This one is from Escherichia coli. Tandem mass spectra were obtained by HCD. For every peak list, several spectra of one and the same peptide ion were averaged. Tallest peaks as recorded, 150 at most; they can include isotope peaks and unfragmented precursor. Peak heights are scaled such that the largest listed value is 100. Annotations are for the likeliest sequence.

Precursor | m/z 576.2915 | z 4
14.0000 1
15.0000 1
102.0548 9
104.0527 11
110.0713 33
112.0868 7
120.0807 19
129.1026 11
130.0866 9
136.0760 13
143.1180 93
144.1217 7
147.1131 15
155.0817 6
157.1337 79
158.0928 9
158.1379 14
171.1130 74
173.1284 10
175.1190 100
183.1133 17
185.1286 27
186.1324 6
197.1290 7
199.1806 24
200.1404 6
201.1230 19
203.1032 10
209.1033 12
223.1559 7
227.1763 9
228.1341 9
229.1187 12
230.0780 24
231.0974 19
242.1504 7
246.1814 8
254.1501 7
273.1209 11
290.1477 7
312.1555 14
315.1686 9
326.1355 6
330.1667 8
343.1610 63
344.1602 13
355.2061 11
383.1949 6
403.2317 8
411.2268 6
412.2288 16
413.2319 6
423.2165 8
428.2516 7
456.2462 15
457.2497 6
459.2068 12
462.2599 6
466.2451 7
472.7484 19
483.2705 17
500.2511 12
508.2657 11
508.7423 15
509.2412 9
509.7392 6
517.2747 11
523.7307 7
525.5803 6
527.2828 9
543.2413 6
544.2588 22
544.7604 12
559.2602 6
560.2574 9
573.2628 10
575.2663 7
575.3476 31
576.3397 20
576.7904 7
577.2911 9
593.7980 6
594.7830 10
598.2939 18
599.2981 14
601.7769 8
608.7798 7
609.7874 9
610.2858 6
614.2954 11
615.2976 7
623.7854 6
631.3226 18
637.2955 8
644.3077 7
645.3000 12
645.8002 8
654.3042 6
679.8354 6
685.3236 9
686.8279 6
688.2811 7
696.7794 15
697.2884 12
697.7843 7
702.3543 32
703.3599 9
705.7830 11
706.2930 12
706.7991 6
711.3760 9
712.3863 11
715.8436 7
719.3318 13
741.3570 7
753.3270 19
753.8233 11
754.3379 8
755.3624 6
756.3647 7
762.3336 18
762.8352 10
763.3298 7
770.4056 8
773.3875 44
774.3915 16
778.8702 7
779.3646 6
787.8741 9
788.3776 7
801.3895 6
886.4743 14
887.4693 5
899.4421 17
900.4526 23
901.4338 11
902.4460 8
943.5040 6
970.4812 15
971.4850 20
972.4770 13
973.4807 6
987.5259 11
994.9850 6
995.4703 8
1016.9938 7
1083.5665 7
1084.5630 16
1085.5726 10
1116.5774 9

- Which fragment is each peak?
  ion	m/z
y1	175.12
a2	143.12
b2	171.11
y6-17(2+)	343.16
y7	773.39
Imm-H	110.07
y6	702.35
y5	631.32
y7 M+1	774.39
y9-17	970.48
y8	886.47
DETL internal	459.21
y4-17	500.25
y2-17	273.12
y4	517.27
y5-17	614.30
y9	987.53
b10-18(2+)	527.28
y1-17	158.09
Imm-E	102.05
y10	1116.58
y6-17	685.32
y6 M+1	703.36
y3	403.23
a2 M+1	144.12
y7-17	756.36
Imm-R-17	112.09
y18(2+)	1016.99
y2	290.15
y5-17 M+1	615.30
b11(2+)	593.80
y8 M+1	887.47

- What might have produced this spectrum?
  {"VAVTELAHIVDETLAANNLDR with a potassium ion in place of a proton (+37.956 Da) (unlocalised)": "very high"}

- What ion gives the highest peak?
  At m/z 175.1190: y1, corresponding to the last residue (R), charge 1+.

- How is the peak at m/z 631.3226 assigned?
  m/z 631.3226 = y5; the last 5 residues (NNLDR), charge 1+.

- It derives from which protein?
  Beta-ketoacyl-[acyl-carrier-protein] synthase III (fabH, P0A6R0), residues 215 to 235.

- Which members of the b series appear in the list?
  b2 and b11.